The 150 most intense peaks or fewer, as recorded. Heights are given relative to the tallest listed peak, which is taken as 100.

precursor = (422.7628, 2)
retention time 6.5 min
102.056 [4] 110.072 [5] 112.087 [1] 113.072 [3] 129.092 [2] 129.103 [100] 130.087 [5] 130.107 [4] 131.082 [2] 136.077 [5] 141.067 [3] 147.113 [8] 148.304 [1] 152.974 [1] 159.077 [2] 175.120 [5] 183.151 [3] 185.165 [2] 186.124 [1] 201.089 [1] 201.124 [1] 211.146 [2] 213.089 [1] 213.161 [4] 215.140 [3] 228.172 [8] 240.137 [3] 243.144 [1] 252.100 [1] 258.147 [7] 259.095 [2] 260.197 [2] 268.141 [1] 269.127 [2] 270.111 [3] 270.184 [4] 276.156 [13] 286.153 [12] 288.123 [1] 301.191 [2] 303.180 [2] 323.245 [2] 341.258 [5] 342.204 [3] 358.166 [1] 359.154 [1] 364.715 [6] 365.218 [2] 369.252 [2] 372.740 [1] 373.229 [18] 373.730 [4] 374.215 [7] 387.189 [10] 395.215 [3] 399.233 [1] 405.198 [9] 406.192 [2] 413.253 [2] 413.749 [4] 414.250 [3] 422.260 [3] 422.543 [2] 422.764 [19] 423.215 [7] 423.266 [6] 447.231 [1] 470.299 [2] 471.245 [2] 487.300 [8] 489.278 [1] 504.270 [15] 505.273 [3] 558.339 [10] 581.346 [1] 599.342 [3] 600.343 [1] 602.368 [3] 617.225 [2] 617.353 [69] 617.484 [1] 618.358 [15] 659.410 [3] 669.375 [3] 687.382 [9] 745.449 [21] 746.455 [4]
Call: VKLVEEK
Confidence: 99%
Other contenders: none
Calculated monoisotopic mass: 843.5066 Da
Precursor mass error: +5.3 ppm
Intensity explained: 71%
Backbone bonds with an ion: 6 of 6
From protein: 2Fe-2S ferredoxin-type iron-sulfur binding domain protein (DEACI_0771, A0A8S0XXD4)
Residues: 64-70
Taxon: Acididesulfobacillus acetoxydans
Observed mass: 843.511 Da
Peak identities: 129.103 = y1-H2O, 617.353 = y5, 745.449 = y6, 422.764 = precursor(2+), 373.229 = y6(2+), 618.358 = y5 iso1, 504.270 = y4, 276.156 = y2, 387.189 = y3-H2O, 405.198 = y3, 147.113 = y1, 228.172 = b2, 258.147 = y2-H2O, 423.266 = precursor(2+) iso1, 364.715 = y6-NH3(2+), 130.087 = y1-NH3, 341.258 = b3, 746.455 = y6 iso1, 373.730 = y6(2+) iso1, 102.056 = imm(E), 130.107 = y1-H2O iso1, 213.161 = internal LV, 599.342 = y5-H2O, 505.273 = y4 iso1, 342.204 = internal LVE, 365.218 = y6-NH3(2+) iso1, 185.165 = internal LV-CO, 211.146 = b2-NH3, 470.299 = internal KLVE, 471.245 = internal LVEE, 259.095 = internal EE, 323.245 = b3-H2O, 358.166 = internal VEE, 600.343 = y5-H2O iso1

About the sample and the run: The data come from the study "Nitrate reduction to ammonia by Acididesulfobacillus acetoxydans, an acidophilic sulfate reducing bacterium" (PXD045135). The sample was sourced from Acididesulfobacillus acetoxydans. The digestion used trypsin. Measured on Orbitrap Exploris 480 (HCD).